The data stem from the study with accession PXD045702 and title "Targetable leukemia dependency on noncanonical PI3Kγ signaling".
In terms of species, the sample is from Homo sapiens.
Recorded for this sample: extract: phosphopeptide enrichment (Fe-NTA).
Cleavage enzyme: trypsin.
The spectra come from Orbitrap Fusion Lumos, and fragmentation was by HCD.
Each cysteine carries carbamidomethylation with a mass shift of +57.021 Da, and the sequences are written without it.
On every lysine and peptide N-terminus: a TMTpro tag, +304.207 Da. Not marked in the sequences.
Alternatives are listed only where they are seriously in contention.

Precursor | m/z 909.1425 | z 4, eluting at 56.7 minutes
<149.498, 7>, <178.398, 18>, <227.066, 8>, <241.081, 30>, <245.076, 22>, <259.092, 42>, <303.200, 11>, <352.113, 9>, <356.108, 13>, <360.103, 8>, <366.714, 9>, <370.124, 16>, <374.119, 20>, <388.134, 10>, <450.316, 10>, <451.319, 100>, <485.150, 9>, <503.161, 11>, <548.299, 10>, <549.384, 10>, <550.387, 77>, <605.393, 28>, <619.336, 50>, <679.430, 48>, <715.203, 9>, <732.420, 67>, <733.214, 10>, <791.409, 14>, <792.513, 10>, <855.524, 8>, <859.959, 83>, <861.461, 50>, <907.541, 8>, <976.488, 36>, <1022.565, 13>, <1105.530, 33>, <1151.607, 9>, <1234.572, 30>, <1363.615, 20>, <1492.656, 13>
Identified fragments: 451.32 (y1 +K); 550.39 (y2 +V); 679.43 (y3 +E); 792.51 (y4 +L); 907.54 (y5 +D); 1022.57 (y6 +D); 1151.61 (y7 +E); 548.30 (b2 +EN); 619.34 (b3 +A); 732.42 (b4 +I); 861.46 (b5 +E); 976.49 (b6 +D); 1105.53 (b7 +E); 1234.57 (b8 +E); 1363.62 (b9 +E); 1492.66 (b10 +E); 227.07 (internal ED-H2O); 241.08 (internal EE-H2O); 245.08 (internal ED); 259.09 (internal EE); 356.11 (internal EDE-H2O); 360.10 (internal EDD); 370.12 (internal EEE-H2O); 374.12 (internal EDE); 388.13 (internal EEE); 503.16 (internal EDEE)
Peptide: ENAIEDEEEEEEEDDDEEEDDLEVK, firm, 99%
PTMs: only the fixed ones; Chemical formula: C135[13C]14H227N29[15N]4O71; Precursor error: -3.0 ppm; Share of listed intensity explained: 76%; Species: Homo sapiens; Stretches of unproven order: E1-N2, E11-E18